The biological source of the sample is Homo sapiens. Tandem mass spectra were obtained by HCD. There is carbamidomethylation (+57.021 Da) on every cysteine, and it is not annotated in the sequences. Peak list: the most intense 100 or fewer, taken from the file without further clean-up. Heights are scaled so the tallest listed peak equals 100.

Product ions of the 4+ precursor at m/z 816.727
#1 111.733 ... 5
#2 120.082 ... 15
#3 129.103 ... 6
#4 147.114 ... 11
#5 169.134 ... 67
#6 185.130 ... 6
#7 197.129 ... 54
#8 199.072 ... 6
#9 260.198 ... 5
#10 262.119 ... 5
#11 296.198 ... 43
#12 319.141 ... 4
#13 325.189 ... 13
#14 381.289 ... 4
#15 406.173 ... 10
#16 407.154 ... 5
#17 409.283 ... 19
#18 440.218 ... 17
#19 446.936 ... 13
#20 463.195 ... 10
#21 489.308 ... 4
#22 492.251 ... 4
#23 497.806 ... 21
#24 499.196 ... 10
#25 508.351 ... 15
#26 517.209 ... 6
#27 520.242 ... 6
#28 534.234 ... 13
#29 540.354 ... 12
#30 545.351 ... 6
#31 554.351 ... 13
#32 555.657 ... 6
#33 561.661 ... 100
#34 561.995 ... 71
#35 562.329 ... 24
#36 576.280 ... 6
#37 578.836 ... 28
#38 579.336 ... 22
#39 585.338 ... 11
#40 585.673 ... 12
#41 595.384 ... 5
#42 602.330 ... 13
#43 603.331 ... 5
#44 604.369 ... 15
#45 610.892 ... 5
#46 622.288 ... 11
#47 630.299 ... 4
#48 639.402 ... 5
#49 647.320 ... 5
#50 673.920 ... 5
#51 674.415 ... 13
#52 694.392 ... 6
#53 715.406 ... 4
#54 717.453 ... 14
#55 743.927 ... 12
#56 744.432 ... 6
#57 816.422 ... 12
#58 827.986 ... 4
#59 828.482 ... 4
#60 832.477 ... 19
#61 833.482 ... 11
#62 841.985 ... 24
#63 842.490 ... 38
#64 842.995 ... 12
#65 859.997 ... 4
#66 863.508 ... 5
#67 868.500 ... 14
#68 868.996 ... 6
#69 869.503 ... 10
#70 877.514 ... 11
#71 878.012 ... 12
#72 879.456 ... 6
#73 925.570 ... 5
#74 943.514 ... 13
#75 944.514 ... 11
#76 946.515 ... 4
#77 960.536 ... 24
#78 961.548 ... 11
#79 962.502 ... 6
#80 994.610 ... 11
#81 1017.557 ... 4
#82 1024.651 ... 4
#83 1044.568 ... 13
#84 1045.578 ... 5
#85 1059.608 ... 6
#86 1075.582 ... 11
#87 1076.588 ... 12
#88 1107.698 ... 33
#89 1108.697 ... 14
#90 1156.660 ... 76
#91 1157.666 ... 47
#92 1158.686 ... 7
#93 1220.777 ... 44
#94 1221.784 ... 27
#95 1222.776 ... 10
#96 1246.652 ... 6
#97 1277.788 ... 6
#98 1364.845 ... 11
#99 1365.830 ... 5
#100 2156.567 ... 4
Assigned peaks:
- immonium F, 120.082
- y1-H2O, 129.103
- y1, 147.114
- a2, 169.134
- internal AL, 185.130
- b2, 197.129
- y2, 260.198
- internal FN, 262.119
- b3, 296.198
- internal FNG, 319.141
- internal PVQ, 325.189
- a4, 381.289
- internal GSFN, 406.173
- b4, 409.283
- internal PVQD, 440.218
- b10^2, 497.806
- b5, 508.351
- b11^2, 554.351
- y11^2, 578.836
- y11^2 M+1, 579.336
- b6, 595.384
- y6, 604.369
- b12^2, 610.892
- b13^2, 639.402
- b14-H2O^2, 673.920
- y7, 717.453
- y8, 832.477
- y8 M+1, 833.482
- b17^2, 841.985
- b17^2 M+1, 842.490
- b17^2 M+2, 842.995
- b18-H2O^2, 868.500
- b18-H2O^2 M+1, 868.996
- b18-H2O^2 M+2, 869.503
- y9-NH3, 943.514
- y9-NH3 M+1, 944.514
- y9, 960.536
- y9 M+1, 961.548
- b10, 994.610
- y10, 1059.608
- b11, 1107.698
- b11 M+1, 1108.697
- y11, 1156.660
- y11 M+1, 1157.666
- b12, 1220.777
- b12 M+1, 1221.784
- b13, 1277.788
Proposed sequence: PVVIVSAARTIIGSFNGALAAVPVQDLGSTVIK
ID confidence: 99%
Modified residues: none
Elemental formula: C148H251N39O43
Monoisotopic mass: 3262.8653 Da
Intensity explained: 61%
Order not shown by the fragments: P1-V2, A7-T10, S14-G17, A18-V22, G28-V31